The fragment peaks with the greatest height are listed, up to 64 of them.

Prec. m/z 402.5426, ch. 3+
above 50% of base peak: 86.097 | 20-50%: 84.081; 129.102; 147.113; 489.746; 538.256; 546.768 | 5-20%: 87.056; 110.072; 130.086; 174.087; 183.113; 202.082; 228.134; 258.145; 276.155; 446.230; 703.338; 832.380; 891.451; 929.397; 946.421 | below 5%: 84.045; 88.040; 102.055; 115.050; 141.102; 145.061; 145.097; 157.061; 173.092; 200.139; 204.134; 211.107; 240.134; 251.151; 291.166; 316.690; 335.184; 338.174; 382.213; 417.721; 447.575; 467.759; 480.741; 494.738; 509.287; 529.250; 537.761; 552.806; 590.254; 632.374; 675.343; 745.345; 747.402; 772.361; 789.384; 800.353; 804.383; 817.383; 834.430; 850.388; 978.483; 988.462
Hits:
* INSGSDRSIEK [0.99]
Modifications: none; Precursor mass error: +1.0 ppm; Bond coverage: 9 of 10; From protein: Zinc finger protein 518A (ZNF518A, Q6AHZ1); Residues whose order the peaks leave open: R7-S8
Assigned peaks:
84.045,immonium E-18
84.081,immonium K-17
86.097,immonium L/I
87.056,immonium N
88.040,immonium D
102.055,immonium E
129.102,y1-18
130.086,y1-17
145.061,internal-SG
147.113,y1
174.087,internal-NS-28
200.139,a2
202.082,internal-NS
211.107,b2-17
228.134,b2
258.145,y2-18
276.155,y2
316.690,y5^2
417.721,y7^2
446.230,y8^2
480.741,y9-18^2
489.746,y9^2
537.761,y10-18^2
538.256,y10-17^2
546.768,y10^2
632.374,y5
747.402,y6
789.384,a8
800.353,b8-17
817.383,b8
834.430,y7
891.451,y8
978.483,y9

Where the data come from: The sample comes from Homo sapiens. Recorded for this sample: strain: U2OS; treatment: hydroxyurea; time: 2 h; extract: His10-SUMO-2 conjugate purification (denaturing). Digested with trypsin. Fragmentation mode: HCD.